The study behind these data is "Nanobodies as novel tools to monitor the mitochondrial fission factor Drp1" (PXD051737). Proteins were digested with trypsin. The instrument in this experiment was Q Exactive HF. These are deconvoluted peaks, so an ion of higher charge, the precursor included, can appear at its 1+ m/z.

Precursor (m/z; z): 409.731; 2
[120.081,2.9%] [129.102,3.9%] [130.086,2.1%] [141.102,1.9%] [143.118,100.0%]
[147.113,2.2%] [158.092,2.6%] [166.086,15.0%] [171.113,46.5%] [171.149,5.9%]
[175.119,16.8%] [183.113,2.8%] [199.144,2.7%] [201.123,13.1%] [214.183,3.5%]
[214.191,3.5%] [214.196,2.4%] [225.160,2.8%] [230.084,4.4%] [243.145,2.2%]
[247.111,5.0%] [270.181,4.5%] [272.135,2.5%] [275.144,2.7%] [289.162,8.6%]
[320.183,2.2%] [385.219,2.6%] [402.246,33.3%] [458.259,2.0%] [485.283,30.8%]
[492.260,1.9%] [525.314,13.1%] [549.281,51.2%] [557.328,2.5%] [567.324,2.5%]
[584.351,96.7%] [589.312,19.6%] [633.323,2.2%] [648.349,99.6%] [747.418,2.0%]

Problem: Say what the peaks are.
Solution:
- 175.119: y1
- 289.162: y2
- 402.246: y3
- 549.281: y4
- 275.144: y4 2+
- 648.349: y5
- 747.418: y6
- 171.113: b2
- 270.181: b3
- 158.092: y1-NH3
- 272.135: y2-NH3
- 385.219: y3-NH3
- 485.283: y4-CH4SO
- 243.145: y4-CH4SO 2+
- 584.351: y5-CH4SO
- 143.118: a2
- 171.149: internal VV-CO
- 199.144: internal VV
- 247.111: internal VM[+15.9949]

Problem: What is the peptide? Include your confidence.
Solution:
* AVVM[+15.9949]LNR - 99%

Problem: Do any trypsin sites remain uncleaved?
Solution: No missed cleavages.

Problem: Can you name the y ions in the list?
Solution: y1, y2, y3, y4, y5 and y6.